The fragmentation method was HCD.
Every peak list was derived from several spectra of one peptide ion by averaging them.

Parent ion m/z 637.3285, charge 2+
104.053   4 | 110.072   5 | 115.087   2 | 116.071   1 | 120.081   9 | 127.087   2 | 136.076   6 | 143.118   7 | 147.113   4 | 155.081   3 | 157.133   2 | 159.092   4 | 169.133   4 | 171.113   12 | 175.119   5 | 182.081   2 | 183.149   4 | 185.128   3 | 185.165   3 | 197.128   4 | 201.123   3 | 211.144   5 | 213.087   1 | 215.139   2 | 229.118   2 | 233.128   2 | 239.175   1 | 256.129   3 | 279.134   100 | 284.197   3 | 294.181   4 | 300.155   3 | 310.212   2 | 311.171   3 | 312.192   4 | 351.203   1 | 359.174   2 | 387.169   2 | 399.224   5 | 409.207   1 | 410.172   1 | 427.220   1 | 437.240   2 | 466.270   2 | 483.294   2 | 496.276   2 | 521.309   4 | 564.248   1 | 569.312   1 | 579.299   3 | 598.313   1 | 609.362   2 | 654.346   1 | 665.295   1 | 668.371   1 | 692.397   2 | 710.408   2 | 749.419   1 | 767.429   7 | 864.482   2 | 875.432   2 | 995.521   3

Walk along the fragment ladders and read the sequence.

The 2+ precursor ion, m/z 637.3285, has neutral mass 1272.642 Da.

y-ion ladder, read starting at the C-terminus, from H2O plus a proton (19.018):
y1 182.081: +163.063 = Y
y2 279.134: +97.053 = P
y3 410.172: +131.038 = M
y5 564.248: +154.076 = a gap that fits G + P (order open)
y6 665.295: +101.047 = T
y8 875.432: +210.137 = a gap that fits L/I + P (order open)
What remains between the final y ion and the whole peptide (MH+)? 398.22 = a stretch of undetermined residues

From a start of one proton (1.007), the b ions read from the N-terminal end:
b2 171.113: +170.106 = a gap that fits A + V, or G + L/I (order open)
b3 284.197: +113.084 = L/I
b4 399.224: +115.027 = D
b5 496.276: +97.052 = P
b6 609.362: +113.086 = L/I
b7 710.408: +101.046 = T
b8 767.429: +57.021 = G
b9 864.482: +97.053 = P
b10 995.521: +131.039 = M
Delta (MH+ - H2O - last b): 260.12 = a gap that fits L/I + M(+15.99), or P + Y (order open)

So far the sequence reads [gap 170.106]LDPLTGPMPY, with masses in place of the unread parts. Leu and Ile weigh the same, so both are written L.

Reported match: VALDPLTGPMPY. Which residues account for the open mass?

The gap of 170.106 is VA, calculated 170.106.
Total: 1272.642 Da calculated, 1272.642 Da from the precursor.

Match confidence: high, 99%
Ion assignments: {"182.081": "y1+", "279.134": "y2+", "410.172": "y3+", "564.248": "y5+", "665.295": "y6+", "875.432": "y8+", "171.113": "b2+", "284.197": "b3+", "399.224": "b4+", "496.276": "b5+", "609.362": "b6+", "710.408": "b7+", "767.429": "b8+", "864.482": "b9+", "995.521": "b10+", "692.397": "b7-H2O+", "749.419": "b8-H2O+", "143.118": "a2+", "127.087": "internal-GP-CO", "155.081": "internal-GP", "157.133": "internal-AL-CO", "183.149": "internal-PL-CO", "185.128": "internal-AL", "197.128": "internal-LT-H2O", "201.123": "internal-LD-CO", "211.144": "internal-PL", "213.087": "internal-DP", "215.139": "internal-LT", "229.118": "internal-LD", "256.129": "internal-TGP", "294.181": "internal-PLT-H2O", "300.155": "internal-ALD", "312.192": "internal-PLT", "387.169": "internal-TGPM", "427.220": "internal-DPLT", "466.270": "internal-PLTGP", "104.053": "Imm-M", "136.076": "Imm-Y"}